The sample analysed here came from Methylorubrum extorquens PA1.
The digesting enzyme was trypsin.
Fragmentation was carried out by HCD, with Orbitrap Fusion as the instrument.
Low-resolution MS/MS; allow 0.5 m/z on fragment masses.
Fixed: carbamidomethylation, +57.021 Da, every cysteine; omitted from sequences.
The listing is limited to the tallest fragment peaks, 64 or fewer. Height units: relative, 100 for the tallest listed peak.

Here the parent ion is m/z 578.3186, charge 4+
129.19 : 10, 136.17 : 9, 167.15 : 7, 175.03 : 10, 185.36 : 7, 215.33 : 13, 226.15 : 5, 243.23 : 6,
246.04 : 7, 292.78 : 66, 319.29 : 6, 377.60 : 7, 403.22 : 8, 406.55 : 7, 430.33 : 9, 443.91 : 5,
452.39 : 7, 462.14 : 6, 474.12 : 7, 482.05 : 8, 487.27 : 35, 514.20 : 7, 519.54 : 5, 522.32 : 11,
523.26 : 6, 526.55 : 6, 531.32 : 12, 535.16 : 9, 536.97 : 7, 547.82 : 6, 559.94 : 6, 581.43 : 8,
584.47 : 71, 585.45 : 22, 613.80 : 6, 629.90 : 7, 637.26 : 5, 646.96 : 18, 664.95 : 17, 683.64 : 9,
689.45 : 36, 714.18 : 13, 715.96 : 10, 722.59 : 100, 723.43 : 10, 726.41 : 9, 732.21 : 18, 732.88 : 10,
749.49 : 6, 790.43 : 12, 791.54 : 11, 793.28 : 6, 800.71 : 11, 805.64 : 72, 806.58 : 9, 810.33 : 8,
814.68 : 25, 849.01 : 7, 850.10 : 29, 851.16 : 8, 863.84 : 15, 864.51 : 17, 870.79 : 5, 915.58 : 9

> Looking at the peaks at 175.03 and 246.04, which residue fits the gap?
The spacing of 71.01 matches alanine (A), whose residue mass is 71.04.

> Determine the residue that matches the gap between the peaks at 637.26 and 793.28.
It works out to 156.02, which fits arginine (R) (residue mass 156.10).

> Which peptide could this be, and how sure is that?
  APTPNRRPPPPFDPSVPGLAAR | 99%

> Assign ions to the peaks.
175.03 -> y1; 246.04 -> y2; 292.78 -> y6++; 319.29 -> b6++; 430.33 -> y4; 482.05 -> b13+++; 487.27 -> y5; 584.47 -> y6; 585.45 -> y6 iso1; 613.80 -> y12++; 637.26 -> b6; 664.95 -> b12++; 689.45 -> b20+++; 722.59 -> b13++; 793.28 -> b7; 805.64 -> b15-H2O++; 814.68 -> b15++; 863.84 -> b16++; 915.58 -> y17++

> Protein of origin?
NusB/RsmB/TIM44 domain-containing protein (TK0001_5803, A0A2N9AYG0), residues 403 to 424 (shared; other genes: 1).